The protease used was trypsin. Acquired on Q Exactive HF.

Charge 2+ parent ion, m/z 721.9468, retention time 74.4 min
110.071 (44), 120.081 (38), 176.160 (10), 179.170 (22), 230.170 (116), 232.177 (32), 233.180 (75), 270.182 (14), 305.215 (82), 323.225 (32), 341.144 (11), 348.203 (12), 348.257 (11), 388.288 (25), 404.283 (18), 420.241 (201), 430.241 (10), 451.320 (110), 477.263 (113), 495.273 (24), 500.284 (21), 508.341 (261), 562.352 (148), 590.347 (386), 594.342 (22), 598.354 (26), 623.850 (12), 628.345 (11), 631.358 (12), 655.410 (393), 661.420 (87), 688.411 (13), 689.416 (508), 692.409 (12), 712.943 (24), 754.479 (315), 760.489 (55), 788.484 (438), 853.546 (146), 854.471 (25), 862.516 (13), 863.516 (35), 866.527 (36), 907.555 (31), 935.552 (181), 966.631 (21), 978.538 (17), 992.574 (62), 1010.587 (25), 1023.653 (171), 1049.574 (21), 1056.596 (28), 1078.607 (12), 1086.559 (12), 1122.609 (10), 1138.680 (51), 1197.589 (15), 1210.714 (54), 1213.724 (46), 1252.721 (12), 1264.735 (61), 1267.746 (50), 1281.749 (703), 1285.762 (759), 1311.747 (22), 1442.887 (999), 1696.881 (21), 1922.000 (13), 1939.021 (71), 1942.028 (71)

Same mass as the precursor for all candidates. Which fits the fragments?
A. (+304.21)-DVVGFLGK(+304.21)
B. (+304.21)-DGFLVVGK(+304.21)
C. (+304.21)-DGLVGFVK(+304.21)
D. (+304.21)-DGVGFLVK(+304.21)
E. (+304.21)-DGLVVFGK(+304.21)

(E)
Compare the matched b and y ions: 6 for A, 8 for B, 10 for C, 6 for D and 14 for E.

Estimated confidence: firm, 99%
Peak identities:
120.081	immonium F
270.182	GLV internal
305.215	tag ion
420.241	b1
451.320	y1
477.263	b2
508.341	y2
562.352	a3
590.347	b3
655.410	y3
661.420	a4
689.416	b4
712.943	precursor-H2O²⁺
754.479	y4
760.489	a5
788.484	b5
853.546	y5
907.555	a6
935.552	b6
966.631	y6
992.574	b7
1023.653	y7
1442.887	precursor